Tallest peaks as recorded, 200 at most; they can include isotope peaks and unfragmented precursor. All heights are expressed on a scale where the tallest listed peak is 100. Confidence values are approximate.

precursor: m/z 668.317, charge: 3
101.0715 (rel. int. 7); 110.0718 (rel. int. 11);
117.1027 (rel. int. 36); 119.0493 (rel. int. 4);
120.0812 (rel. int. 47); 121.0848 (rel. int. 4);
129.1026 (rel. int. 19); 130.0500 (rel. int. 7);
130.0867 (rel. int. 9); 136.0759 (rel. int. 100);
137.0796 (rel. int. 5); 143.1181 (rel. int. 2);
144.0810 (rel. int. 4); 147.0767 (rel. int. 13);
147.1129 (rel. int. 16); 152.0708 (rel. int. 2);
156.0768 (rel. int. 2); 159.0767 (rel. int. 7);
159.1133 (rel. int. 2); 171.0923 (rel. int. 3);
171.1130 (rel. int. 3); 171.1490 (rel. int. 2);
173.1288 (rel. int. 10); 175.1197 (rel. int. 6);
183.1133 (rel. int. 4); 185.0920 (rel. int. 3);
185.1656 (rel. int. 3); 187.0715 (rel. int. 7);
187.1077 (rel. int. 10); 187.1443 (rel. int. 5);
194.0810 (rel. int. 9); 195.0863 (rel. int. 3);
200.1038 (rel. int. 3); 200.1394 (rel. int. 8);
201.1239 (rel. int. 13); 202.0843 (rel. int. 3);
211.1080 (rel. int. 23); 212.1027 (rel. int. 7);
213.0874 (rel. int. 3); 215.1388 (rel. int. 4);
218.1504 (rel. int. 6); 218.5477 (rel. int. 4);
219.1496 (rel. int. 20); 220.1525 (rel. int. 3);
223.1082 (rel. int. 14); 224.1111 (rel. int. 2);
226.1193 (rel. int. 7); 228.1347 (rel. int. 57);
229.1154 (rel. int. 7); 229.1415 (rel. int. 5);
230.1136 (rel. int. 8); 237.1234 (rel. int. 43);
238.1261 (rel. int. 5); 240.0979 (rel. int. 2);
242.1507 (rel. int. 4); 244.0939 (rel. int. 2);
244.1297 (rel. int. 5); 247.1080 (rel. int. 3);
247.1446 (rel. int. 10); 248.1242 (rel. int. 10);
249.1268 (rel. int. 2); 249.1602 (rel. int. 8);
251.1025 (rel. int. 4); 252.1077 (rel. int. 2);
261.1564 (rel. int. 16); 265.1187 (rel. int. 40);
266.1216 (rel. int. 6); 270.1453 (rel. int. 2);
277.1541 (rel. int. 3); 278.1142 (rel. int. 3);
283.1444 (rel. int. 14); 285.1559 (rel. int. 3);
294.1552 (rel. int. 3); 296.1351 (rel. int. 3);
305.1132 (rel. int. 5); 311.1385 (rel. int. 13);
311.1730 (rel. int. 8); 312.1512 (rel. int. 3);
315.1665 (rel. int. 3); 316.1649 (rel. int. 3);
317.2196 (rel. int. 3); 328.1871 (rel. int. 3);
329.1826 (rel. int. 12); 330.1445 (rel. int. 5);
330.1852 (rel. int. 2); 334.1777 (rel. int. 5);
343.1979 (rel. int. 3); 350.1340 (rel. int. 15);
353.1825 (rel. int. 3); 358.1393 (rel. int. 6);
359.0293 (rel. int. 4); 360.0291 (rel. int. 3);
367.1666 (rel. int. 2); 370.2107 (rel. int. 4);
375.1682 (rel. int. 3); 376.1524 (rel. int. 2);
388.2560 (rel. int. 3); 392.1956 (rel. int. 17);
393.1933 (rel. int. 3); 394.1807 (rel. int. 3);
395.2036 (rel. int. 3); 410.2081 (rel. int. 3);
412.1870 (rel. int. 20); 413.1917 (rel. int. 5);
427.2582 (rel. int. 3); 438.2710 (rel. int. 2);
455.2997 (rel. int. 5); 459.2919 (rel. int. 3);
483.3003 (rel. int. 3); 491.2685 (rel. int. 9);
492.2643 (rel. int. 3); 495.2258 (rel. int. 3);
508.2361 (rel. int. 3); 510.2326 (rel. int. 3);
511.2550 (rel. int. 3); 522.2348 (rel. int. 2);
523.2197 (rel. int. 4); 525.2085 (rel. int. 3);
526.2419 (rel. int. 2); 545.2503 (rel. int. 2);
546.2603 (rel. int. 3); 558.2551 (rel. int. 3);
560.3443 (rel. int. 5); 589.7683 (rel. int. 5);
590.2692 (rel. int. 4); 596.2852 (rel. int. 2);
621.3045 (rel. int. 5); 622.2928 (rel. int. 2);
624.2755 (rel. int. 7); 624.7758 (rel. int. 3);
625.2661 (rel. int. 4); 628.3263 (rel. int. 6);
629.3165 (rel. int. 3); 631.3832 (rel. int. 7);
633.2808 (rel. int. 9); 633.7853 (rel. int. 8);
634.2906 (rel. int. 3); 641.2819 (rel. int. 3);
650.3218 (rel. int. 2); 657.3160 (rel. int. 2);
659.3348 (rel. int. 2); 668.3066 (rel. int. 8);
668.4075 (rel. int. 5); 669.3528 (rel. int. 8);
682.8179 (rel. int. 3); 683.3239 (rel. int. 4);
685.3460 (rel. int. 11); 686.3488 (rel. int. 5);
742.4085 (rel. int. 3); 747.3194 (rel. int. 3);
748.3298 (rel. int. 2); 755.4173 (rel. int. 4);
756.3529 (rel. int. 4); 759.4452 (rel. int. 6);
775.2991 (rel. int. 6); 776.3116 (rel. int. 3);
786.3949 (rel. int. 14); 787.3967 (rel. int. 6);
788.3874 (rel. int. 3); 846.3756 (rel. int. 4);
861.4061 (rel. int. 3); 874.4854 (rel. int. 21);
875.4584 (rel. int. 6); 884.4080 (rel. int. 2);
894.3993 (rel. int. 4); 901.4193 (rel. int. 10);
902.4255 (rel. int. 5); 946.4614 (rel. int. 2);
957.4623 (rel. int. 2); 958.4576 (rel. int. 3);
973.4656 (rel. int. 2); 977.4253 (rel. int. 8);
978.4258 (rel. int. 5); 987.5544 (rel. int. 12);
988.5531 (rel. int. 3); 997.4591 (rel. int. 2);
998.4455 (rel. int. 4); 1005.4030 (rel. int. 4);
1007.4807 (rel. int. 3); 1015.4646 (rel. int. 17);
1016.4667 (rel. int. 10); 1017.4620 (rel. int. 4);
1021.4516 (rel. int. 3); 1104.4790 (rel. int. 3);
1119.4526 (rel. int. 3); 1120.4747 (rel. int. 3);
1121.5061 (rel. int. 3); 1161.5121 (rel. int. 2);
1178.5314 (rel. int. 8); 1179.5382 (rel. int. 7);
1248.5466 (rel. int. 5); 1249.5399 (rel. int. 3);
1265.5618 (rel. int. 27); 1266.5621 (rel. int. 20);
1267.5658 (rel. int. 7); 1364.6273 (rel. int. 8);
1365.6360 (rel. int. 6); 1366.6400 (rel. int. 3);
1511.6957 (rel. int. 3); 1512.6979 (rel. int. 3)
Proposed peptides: {"VQTYFVSYNDTGHVMNK": "99%"}
Modifications: none
Molecular formula: C89H131N23O28S
Monoisotopic mass: 2001.9255 Da
Intensity explained: 63%
Measured neutral mass: 2001.929 Da
Fragment ions:
147.1129 y1
261.1564 y2
392.1956 y3
491.2685 y4
628.3263 y5
685.3460 y6
786.3949 y7
901.4193 y8
1015.4646 y9
508.2361 y9++
1178.5314 y10
589.7683 y10++
1265.5618 y11
633.2808 y11++
1364.6273 y12
682.8179 y12++
1511.6957 y13
756.3529 y13++
228.1347 b2
329.1826 b3
129.1026 y1-H2O
130.0867 y1-NH3
244.1297 y2-NH3
375.1682 y3-NH3
997.4591 y9-H2O
998.4455 y9-NH3
1161.5121 y10-NH3
624.2755 y11-H2O++
211.1080 b2-NH3
311.1730 b3-H2O
621.3045 b5-H2O
622.2928 b5-NH3
200.1394 a2
159.0767 int. TG
159.1133 int. VS-CO
187.1077 int. VS
195.0863 int. GH
212.1027 int. QT-H2O
219.1496 int. FV-CO
223.1082 int. SY-CO
230.1136 int. QT
237.1234 int. TY-CO
247.1080 int. TY-H2O
247.1446 int. FV
251.1025 int. SY
265.1187 int. TY
278.1142 int. YN
283.1444 int. YF-CO
294.1552 int. GHV
296.1351 int. TGH
311.1385 int. YF
316.1649 int. FVS-H2O
334.1777 int. FVS
395.2036 int. TGHV
410.2081 int. YFV
412.1870 int. TYF
511.2550 int. TYFV
101.0715 imm(Q)
110.0718 imm(H)
120.0812 imm(F)
136.0759 imm(Y)
121.0848 imm(F) M+1
137.0796 imm(Y) M+1
220.1525 int. FV-CO M+1
224.1111 int. SY-CO M+1
238.1261 int. TY-CO M+1
266.1216 int. TY M+1
330.1852 b3 M+1
413.1917 int. TYF M+1
590.2692 y10++ M+1
624.7758 y11-H2O++ M+1
633.7853 y11++ M+1
634.2906 y11++ M+2
683.3239 y12++ M+1
686.3488 y6 M+1
787.3967 y7 M+1
902.4255 y8 M+1
1016.4667 y9 M+1
1017.4620 y9 M+2
1179.5382 y10 M+1
1266.5621 y11 M+1
1267.5658 y11 M+2
1365.6360 y12 M+1
1366.6400 y12 M+2
1512.6979 y13 M+1

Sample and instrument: The sample was digested using trypsin. Acquisition was done on Q Exactive.